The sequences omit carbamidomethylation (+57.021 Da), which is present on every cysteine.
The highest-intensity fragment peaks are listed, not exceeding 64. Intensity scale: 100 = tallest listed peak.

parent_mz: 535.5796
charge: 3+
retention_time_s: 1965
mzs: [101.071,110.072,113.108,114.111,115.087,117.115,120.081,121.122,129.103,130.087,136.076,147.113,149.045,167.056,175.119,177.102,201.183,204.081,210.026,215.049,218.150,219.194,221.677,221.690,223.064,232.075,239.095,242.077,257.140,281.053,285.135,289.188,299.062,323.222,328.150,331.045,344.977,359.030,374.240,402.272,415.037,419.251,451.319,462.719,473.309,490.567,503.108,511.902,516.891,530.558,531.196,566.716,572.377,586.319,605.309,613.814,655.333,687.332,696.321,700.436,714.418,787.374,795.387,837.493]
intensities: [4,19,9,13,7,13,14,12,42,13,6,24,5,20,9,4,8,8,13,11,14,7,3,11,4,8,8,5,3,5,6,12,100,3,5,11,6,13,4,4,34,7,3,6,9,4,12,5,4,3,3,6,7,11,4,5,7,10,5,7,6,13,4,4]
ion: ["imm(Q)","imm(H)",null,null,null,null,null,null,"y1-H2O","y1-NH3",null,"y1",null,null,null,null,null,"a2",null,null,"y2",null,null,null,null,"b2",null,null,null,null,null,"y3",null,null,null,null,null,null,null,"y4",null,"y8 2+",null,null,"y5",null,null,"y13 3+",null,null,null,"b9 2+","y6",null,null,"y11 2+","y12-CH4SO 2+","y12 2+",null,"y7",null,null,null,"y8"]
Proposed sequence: ACM(+15.99)EEMHQVAIAAK
Conf.: 90%
Other candidates: ACMEEM(+15.99)HQVAIAAK (confidence 10%)
The peaks do not settle the modification site.
Molecular formula: C65H109N19O22S3
Bonds covered: 11 of 13
Source protein: Nuclear pore complex protein Nup85 (NUP85, Q9BW27)
Position in protein: 111-124
Neutral mass: 1603.717 Da
Stretches of unproven order: E4-M6

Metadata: The specimen is from Homo sapiens. Conditions of this sample: material: kidney tissue; method: LC-MS/MS, Q Exactive HF. The peptides come from proteins digested with trypsin. The method of fragmentation was HCD.